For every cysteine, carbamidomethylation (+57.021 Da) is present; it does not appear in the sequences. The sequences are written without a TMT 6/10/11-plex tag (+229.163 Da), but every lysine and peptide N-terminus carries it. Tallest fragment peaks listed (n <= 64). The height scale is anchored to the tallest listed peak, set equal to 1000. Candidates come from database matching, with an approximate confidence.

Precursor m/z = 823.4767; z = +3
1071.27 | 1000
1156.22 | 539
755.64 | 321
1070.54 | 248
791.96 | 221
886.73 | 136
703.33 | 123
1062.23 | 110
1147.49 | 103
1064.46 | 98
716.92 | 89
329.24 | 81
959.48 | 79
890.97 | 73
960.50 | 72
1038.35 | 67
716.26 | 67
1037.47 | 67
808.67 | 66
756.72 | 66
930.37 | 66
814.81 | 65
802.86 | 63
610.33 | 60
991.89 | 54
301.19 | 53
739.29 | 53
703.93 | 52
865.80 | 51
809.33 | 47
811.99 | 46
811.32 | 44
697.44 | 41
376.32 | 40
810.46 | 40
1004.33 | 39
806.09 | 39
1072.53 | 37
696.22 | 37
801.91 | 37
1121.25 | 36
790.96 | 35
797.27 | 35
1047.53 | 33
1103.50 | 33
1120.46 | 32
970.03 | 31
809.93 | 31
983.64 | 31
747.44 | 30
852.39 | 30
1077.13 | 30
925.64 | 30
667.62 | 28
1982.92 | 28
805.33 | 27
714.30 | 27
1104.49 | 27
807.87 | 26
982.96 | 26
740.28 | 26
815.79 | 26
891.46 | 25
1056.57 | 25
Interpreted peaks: 376.32 = y1; 610.33 = y3; 739.29 = y4; 1037.47 = y7; 755.64 = y9^2; 890.97 = y12^2; 1070.54 = y15^2; 329.24 = b1; 959.48 = b7; 865.80 = b12^2; 301.19 = a1; 740.28 = y4 13C
Match: VPYVGVDKDNLAEFSK
Certainty: near certain, 99%
Formula: C105[13C]12H185N22[15N]3O32
Theoretical neutral mass: 2467.3931 Da
Mass error: +6.1 ppm
Protein: D-galactose/methyl-galactoside binding periplasmic protein MglB (mglB, P0AEE5)
Location: 316-331
Neutral mass: 2467.408 Da

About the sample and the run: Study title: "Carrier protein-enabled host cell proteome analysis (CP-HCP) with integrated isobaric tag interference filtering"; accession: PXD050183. The origin of the sample is Escherichia coli. The sample: strain: DH5-alpha; material: cell lysate digest; medium: LB broth. For digestion, trypsin was used. Setup: Orbitrap Fusion, CID. Fragments were measured at unit resolution, so match them within 0.5 m/z.